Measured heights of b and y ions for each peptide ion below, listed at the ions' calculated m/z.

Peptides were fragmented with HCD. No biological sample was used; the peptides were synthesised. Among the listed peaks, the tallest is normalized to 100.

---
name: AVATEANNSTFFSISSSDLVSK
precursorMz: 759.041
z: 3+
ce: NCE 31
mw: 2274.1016
peaks:
  147.113: 29  # y(1)
  171.113: 72  # b(2)
  234.145: 38  # y(2)
  242.150: 19  # b(3)
  333.213: 23  # y(3)
  343.198: 8  # b(4)
  368.198: 2  # y(7)++
  446.297: 11  # y(4)
  472.240: 15  # b(5)
  543.277: 8  # b(6)
  648.356: 20  # y(6)
  657.320: 4  # b(7)
  658.840: 1  # y(12)++
  735.388: 32  # y(7)
  771.363: 15  # b(8)
  822.420: 100  # y(8)
  858.395: 12  # b(9)
  935.504: 25  # y(9)
  959.443: 2  # b(10)
  1022.536: 28  # y(10)
  1106.511: 7  # b(11)
  1169.605: 17  # y(11)
  1253.580: 1  # b(12)
  1316.673: 3  # y(12)
  1340.612: 2  # b(13)
  1417.721: 1  # y(13)
  1453.696: 1  # b(14)

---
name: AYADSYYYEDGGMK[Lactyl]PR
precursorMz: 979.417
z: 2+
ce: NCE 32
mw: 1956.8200
peaks:
  175.119: 55  # y(1)
  235.108: 68  # b(2)
  272.172: 41  # y(2)
  306.145: 13  # b(3)
  421.172: 14  # b(4)
  472.288: 24  # y(3)
  508.204: 11  # b(5)
  603.328: 6  # y(4)
  644.287: 6  # y(10)++
  660.350: 4  # y(5)
  671.267: 8  # b(6)
  717.371: 61  # y(6)
  832.398: 49  # y(7)
  892.361: 1  # b(15)++
  961.441: 56  # y(8)
  1124.504: 100  # y(9)
  1287.567: 60  # y(10)
  1450.631: 19  # y(11)
  1537.663: 9  # y(12)
  1723.727: 3  # y(14)

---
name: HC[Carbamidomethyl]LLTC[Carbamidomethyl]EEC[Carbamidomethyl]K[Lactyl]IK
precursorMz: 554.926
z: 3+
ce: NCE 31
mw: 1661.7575
peaks:
  147.113: 100  # y(1)
  260.197: 21  # y(2)
  262.636: 1  # b(4)++
  460.313: 20  # y(3)
  519.733: 2  # y(7)++
  522.218: 1  # b(8)++
  570.257: 4  # y(8)++
  625.313: 1  # b(5)
  683.341: 11  # y(10)++
  749.386: 2  # y(5)
  758.833: 1  # b(11)++
  1516.659: 1  # b(11)

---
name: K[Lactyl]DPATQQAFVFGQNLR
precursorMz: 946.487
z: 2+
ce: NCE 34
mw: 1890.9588
peaks:
  175.119: 100  # y(1)
  288.203: 18  # y(2)
  316.150: 64  # b(2)
  413.203: 15  # b(3)
  590.317: 23  # y(10)++
  734.394: 16  # y(6)
  833.463: 18  # y(7)
  980.531: 21  # y(8)
  1051.568: 24  # y(9)

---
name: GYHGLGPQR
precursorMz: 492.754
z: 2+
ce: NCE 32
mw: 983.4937
peaks:
  175.119: 34  # y(1)
  303.178: 8  # y(2)
  358.151: 18  # b(3)
  382.712: 100  # y(7)++
  400.230: 4  # y(3)
  415.172: 11  # b(4)
  457.252: 29  # y(4)
  528.257: 8  # b(5)
  570.336: 16  # y(5)
  585.278: 77  # b(6)
  627.357: 80  # y(6)
  764.416: 3  # y(7)
  810.389: 1  # b(8)